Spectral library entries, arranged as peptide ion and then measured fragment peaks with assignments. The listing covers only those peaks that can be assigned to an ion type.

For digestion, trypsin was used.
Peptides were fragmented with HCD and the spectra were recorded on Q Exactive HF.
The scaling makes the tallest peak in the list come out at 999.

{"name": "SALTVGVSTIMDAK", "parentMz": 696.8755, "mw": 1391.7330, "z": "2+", "mz_array": [104.054, 129.102, 131.081, 147.113, 159.077, 187.143, 197.129, 215.138, 218.150, 272.159, 333.177, 355.197, 454.264, 464.217, 577.301, 678.348, 765.375, 921.466, 1020.541], "intensity_array": [195, 245, 315, 265, 397, 261, 247, 398, 362, 396, 252, 724, 289, 301, 162, 219, 398, 999, 370], "ion": ["imm(M)", "y1-H2O", "a2", "y1", "b2", "int LT-CO", "int LT-H2O", "int LT", "y2", "b3", "y3", "b4-H2O", "b5-H2O", "y4", "y5", "y6", "y7", "y9", "y10"]}
Confidence: confident, 99%

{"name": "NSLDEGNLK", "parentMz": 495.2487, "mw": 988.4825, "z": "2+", "mz_array": [129.102, 130.087, 147.113, 172.072, 173.129, 174.087, 183.113, 184.072, 185.056, 200.140, 201.124, 202.082, 217.082, 228.134, 229.118, 242.186, 245.077, 260.197, 283.104, 285.155, 297.156, 298.139, 301.113, 302.096, 315.165, 357.214, 374.243, 412.187, 413.164, 414.239, 416.141, 431.261, 486.244, 542.293, 560.305, 657.323, 658.307, 675.331, 788.415, 875.443], "intensity_array": [160, 118, 257, 46, 447, 728, 148, 195, 49, 25, 94, 547, 51, 31, 47, 30, 103, 144, 57, 33, 101, 100, 81, 37, 135, 49, 38, 28, 31, 39, 144, 354, 30, 99, 354, 86, 55, 999, 418, 163], "ion": ["y1-H2O", "y1-NH3", "y1", "int GN", "int SL-CO", "a2", "int SL-H2O", "b2-H2O", "b2-NH3", "int NL-CO", "int SL", "b2", "int DE-CO", "int NL", "int LD", "y2-H2O", "int DE", "y2", "int EGN-H2O", "int GNL", "b3-H2O", "b3-NH3", "int EGN", "int DEG", "b3", "y3-NH3", "y3", "b4-H2O", "b4-NH3", "y4-NH3", "int DEGN", "y4", "precursor-H2O(2+)", "y5-H2O", "y5", "y6-H2O", "y6-NH3", "y6", "y7", "y8"]}
Confidence: confident, 99%

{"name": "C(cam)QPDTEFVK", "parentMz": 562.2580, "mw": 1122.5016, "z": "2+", "mz_array": [120.081, 129.102, 130.087, 133.043, 147.113, 246.180, 272.070, 289.096, 314.134, 393.250, 443.178, 590.246, 623.338, 689.315, 835.418], "intensity_array": [248, 290, 224, 688, 263, 107, 172, 359, 117, 219, 229, 271, 253, 76, 999], "ion": ["imm(F)", "y1-H2O", "y1-NH3", "a1", "y1", "y2", "b2-NH3", "b2", "int PDT", "y3", "int PDTE", "int PDTEF", "y5", "int PDTEFV", "y7"]}
Confidence: confident, 99%